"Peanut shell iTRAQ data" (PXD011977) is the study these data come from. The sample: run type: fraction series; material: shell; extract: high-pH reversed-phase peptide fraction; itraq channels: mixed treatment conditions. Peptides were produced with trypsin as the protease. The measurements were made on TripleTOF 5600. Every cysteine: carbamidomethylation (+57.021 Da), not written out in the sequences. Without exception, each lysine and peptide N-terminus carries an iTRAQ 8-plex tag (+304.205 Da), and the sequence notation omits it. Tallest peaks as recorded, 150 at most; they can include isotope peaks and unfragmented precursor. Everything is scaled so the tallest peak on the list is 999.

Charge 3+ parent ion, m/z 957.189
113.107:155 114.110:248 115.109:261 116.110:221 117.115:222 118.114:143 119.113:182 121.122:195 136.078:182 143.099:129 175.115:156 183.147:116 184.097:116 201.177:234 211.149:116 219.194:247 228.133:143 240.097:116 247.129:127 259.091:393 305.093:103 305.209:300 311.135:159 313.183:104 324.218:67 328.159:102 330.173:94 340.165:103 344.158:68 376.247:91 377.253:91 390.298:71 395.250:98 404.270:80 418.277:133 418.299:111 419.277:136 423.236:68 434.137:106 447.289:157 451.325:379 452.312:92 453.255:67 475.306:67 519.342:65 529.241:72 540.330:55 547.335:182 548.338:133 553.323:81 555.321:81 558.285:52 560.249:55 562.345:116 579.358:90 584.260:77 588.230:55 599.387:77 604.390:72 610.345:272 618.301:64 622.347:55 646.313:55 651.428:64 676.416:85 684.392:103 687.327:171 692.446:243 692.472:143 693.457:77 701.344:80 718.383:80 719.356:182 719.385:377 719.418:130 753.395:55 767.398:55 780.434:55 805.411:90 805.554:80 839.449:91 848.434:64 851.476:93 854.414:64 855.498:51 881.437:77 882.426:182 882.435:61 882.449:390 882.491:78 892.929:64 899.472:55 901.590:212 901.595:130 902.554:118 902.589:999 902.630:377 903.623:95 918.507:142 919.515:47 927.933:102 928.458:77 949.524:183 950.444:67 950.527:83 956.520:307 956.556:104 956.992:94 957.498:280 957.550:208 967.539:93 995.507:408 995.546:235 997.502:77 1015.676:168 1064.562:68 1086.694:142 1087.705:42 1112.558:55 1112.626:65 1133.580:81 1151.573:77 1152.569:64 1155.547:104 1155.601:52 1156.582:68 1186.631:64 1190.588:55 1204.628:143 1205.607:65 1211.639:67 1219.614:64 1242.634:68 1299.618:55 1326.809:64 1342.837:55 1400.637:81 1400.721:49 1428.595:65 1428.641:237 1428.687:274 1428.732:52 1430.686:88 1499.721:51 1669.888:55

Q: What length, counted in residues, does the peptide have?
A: 20 amino acid residues.

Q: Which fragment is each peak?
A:
- y1 +K, 451.325
- y3 +LQ, 692.472
- y4 +I, 805.554
- y5 +P, 902.589
- y6 +I, 1015.676
- y9 +QQA, 1342.837
- b1 +I, 418.299
- b2 +E, 547.335
- b4 +GD, 719.385
- b5 +Y, 882.449
- b6 +L, 995.546
- b7 +C, 1155.547
- b9 +SG, 1299.618
- b10 +E, 1428.641
- y2-NH3, 562.345
- y8-NH3++, 599.387
- a1, 390.298
- a2, 519.342
- a6, 967.539
- int. CSG, 305.093
- int. QQA, 328.159
- immonium Y, 136.078
- reporter, 113.107
- reporter, 114.110
- reporter, 115.109
- reporter, 116.110
- reporter, 117.115
- reporter, 118.114
- reporter, 119.113
- reporter, 121.122
- b2 13C, 548.338

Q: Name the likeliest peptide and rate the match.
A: IEGDYLCSGEVQQAIPILQK
P(correct): 99%

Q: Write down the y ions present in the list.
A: y1, y3, y4, y5, y6 and y9.

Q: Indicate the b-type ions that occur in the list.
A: b1, b2, b4, b5, b6, b7, b9 and b10.

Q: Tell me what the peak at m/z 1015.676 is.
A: m/z: 1015.676 | Ion: y6 | Description: the last 6 residues (IPILQK), charge 1+